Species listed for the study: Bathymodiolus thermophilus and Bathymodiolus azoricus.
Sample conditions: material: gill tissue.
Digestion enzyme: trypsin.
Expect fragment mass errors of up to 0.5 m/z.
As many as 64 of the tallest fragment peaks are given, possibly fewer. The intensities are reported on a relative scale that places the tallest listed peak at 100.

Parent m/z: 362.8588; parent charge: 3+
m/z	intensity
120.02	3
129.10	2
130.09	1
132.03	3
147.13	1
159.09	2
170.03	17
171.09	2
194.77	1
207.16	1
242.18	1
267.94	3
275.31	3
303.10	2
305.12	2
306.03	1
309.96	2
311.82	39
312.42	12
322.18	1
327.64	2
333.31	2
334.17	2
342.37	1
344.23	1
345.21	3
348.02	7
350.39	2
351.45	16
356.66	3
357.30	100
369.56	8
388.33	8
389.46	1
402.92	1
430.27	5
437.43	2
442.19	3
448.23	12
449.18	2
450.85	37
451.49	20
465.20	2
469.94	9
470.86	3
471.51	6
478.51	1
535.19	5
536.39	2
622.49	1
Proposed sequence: WYDSFLKK
Chance of being right: 0.99
Mods: none; Calculated mass: 1085.5546 Da; Cleavages seen: 5 of 7; Precursor neutral mass: 1085.555 Da; Residues whose order the peaks leave open: S4-F5
Peak identities:
ion	m/z
imm. F	120.02
y2	275.31
y5++	311.82
p-H2O+++	357.30
y6++	369.56
y3	388.33
y3 isotope	389.46
y7++	450.85